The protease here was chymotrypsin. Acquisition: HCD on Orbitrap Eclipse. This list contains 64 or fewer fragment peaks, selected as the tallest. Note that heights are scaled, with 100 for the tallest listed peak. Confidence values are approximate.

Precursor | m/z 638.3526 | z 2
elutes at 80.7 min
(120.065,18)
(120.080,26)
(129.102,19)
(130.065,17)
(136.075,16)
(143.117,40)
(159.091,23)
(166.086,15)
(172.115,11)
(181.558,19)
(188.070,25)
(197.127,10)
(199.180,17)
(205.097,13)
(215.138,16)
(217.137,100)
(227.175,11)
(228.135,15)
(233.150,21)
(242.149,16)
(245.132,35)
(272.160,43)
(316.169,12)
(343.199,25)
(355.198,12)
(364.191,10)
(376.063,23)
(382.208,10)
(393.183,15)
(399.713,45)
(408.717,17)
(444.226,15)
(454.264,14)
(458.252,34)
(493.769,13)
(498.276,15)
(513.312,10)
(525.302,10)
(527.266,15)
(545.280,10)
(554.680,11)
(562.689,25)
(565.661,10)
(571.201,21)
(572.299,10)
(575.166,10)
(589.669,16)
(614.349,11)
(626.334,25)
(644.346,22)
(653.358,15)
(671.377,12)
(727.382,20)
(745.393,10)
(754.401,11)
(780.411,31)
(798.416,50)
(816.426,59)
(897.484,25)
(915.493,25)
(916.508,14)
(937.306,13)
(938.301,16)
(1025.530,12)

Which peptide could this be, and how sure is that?
1. MIAQTVTAVAGLT - 99%

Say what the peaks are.
m/z 120.065: y1
m/z 215.138: y2-H2O
m/z 217.137: a2
m/z 228.135: int. VAG
m/z 233.150: y2
m/z 242.149: int. AVA
m/z 245.132: b2
m/z 272.160: y3-H2O
m/z 316.169: b3
m/z 343.199: y4-H2O
m/z 444.226: b4
m/z 527.266: b5-H2O
m/z 545.280: b5
m/z 614.349: y7-H2O
m/z 626.334: b6-H2O
m/z 644.346: b6
m/z 727.382: b7-H2O
m/z 745.393: b7
m/z 798.416: b8-H2O
m/z 816.426: b8
m/z 897.484: b9-H2O
m/z 915.493: b9
m/z 1025.530: b11-H2O